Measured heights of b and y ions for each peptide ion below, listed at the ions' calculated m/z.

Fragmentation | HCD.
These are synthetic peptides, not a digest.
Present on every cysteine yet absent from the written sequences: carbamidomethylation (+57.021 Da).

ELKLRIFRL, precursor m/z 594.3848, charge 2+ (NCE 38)
132.102 853 y(1)
243.134 500 b(2)
288.203 186 y(2)
435.271 256 y(3)
473.321 806 y(7)^2+
528.837 999 b(8)^2+
529.863 493 y(8)^2+
548.355 324 y(4)
704.457 211 y(5)
900.567 304 b(7)

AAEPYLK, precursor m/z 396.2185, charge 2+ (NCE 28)
143.081 684 b(2)
147.113 229 y(1)
260.197 277 y(2)
260.660 54 y(4)^2+
272.124 58 b(3)
369.177 7 b(4)
423.260 129 y(3)
520.313 999 y(4)
532.240 10 b(5)
645.324 10 b(6)
649.356 372 y(5)
720.393 311 y(6)

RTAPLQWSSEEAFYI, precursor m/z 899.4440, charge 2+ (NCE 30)
132.102 57 y(1)
295.165 862 y(2)
329.193 329 b(3)
470.754 122 b(8)^2+
539.330 236 b(5)
643.312 454 b(11)^2+
667.389 856 b(6)
678.831 225 b(12)^2+
853.468 655 b(7)
940.500 303 b(8)
1027.532 172 b(9)
1156.575 317 b(10)
1285.617 506 b(11)
1356.654 999 b(12)
1503.723 848 b(13)

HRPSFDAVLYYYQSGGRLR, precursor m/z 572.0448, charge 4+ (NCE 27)
175.119 25 y(1)
294.167 18 b(2)
313.164 12 b(5)^2+
370.677 171 b(6)^2+
387.222 32 y(7)^2+
406.196 460 b(7)^2+
421.547 37 y(10)^3+
455.730 351 b(8)^2+
459.242 37 y(11)^3+
468.754 170 y(8)^2+
512.272 149 b(9)^2+
547.600 15 b(13)^3+
550.286 549 y(9)^2+
593.804 70 b(10)^2+
625.320 20 b(5)
631.817 993 y(10)^2+
632.320 544 y(16)^3+
645.379 13 y(6)
664.671 32 y(17)^3+
675.336 24 b(11)^2+
688.359 999 y(11)^2+
716.704 26 y(18)^3+
737.894 211 y(12)^2+
740.347 77 b(6)
773.412 132 y(13)^2+
811.385 295 b(7)
830.926 50 y(14)^2+
910.453 200 b(8)
1023.537 73 b(9)

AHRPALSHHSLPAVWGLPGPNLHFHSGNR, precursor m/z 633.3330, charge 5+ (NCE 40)
175.119 999 y(1)
209.103 122 b(2)
346.183 91 y(3)
365.204 139 b(3)
393.532 47 y(10)^3+
403.220 39 b(11)^3+
427.704 149 y(7)^2+
433.215 359 y(4)
435.738 50 b(8)^2+
444.890 105 y(12)^3+
459.250 69 b(13)^3+
484.246 110 y(8)^2+
504.268 210 b(9)^2+
541.268 66 y(9)^2+
547.784 491 b(10)^2+
570.274 490 y(5)
589.794 280 y(10)^2+
604.326 445 b(11)^2+
618.305 381 y(11)^2+
646.378 56 b(6)
652.852 167 b(12)^2+
666.831 634 y(12)^2+
688.371 478 b(13)^2+
717.343 493 y(6)
737.905 127 b(14)^2+
854.402 419 y(7)
859.455 169 b(16)^2+
870.469 288 b(8)
967.486 143 y(8)
1007.528 67 b(9)
1081.529 67 y(9)
1207.644 79 b(11)

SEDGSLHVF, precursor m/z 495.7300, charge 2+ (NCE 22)
166.086 177 y(1)
217.082 627 b(2)
265.155 52 y(2)
332.109 126 b(3)
363.656 14 b(7)^2+
389.130 15 b(4)
402.214 56 y(3)
413.190 25 b(8)^2+
452.214 28 y(8)^2+
476.162 14 b(5)
515.298 56 y(4)
602.330 44 y(5)
659.351 223 y(6)
726.305 31 b(7)
774.378 999 y(7)
825.374 72 b(8)
903.421 16 y(8)

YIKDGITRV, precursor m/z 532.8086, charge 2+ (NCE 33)
118.086 4 y(1)
274.187 15 y(2)
277.155 100 b(2)
345.695 19 b(6)^2+
375.235 60 y(3)
394.735 716 y(7)^2+
405.250 6 b(3)
451.277 133 y(8)^2+
474.269 21 b(8)^2+
488.319 35 y(4)
520.277 57 b(4)
545.341 572 y(5)
577.298 7 b(5)
660.367 905 y(6)
690.382 35 b(6)
788.462 999 y(7)
901.547 65 y(8)

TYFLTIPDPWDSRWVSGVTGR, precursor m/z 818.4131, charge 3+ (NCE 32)
175.119 31 y(1)
265.118 218 b(2)
333.188 12 y(3)
412.187 117 b(3)
525.271 19 b(4)
552.799 133 y(10)^2+
576.310 20 y(6)
675.378 15 y(7)
739.403 15 b(6)
751.879 999 y(13)^2+
857.918 424 y(15)^2+
861.458 21 y(8)
914.460 87 y(16)^2+
964.984 206 y(17)^2+
1021.526 94 y(18)^2+
1095.061 88 y(19)^2+
1104.591 18 y(10)

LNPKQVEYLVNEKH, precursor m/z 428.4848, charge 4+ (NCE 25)
142.589 1 y(2)^2+
156.077 85 y(1)
227.145 1 b(4)^2+
228.134 205 b(2)
264.132 20 y(4)^2+
284.172 22 y(2)
291.174 2 b(5)^2+
301.496 5 y(7)^3+
313.666 61 y(5)^2+
325.187 1 b(3)
370.208 49 y(6)^2+
377.533 2 y(9)^3+
405.229 3 b(7)^2+
413.214 21 y(3)
420.219 5 y(10)^3+
451.740 109 y(7)^2+
453.282 18 b(4)
462.917 28 y(11)^3+
486.761 11 b(8)^2+
495.268 999 y(12)^3+
516.261 45 y(8)^2+
519.287 2 b(13)^3+
527.257 137 y(4)
533.283 140 y(13)^3+
543.303 2 b(9)^2+
565.796 32 y(9)^2+
581.341 7 b(5)
626.326 120 y(5)
629.825 48 y(10)^2+
680.409 3 b(6)
693.872 27 y(11)^2+
739.410 31 y(6)
742.399 7 y(12)^2+
809.452 4 b(7)
902.473 15 y(7)
972.515 8 b(8)
1031.516 6 y(8)
1130.584 2 y(9)

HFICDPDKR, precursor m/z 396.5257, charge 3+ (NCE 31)
175.119 285 y(1)
258.150 999 y(4)^2+
285.135 479 b(2)
303.214 708 y(2)
395.679 114 y(6)^2+
398.219 339 b(3)
418.241 348 y(3)
452.221 159 y(7)^2+
515.294 481 y(4)
630.321 80 y(5)
673.276 228 b(5)
790.351 190 y(6)

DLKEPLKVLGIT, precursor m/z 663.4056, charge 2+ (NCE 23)
120.066 44 y(1)
229.118 77 b(2)
233.150 50 y(2)
290.171 41 y(3)
357.213 186 b(3)
403.255 67 y(4)
486.256 454 b(4)
502.324 36 y(5)
518.824 76 b(9)^2+
547.334 87 b(10)^2+
549.350 366 y(10)^2+
603.876 999 b(11)^2+
605.892 453 y(11)^2+
630.419 30 y(6)
696.393 69 b(6)
743.503 12 y(7)
824.488 43 b(7)
840.555 444 y(8)
923.556 81 b(8)
969.598 189 y(9)
1036.640 90 b(9)
1093.662 52 b(10)
1097.693 25 y(10)
1206.746 32 b(11)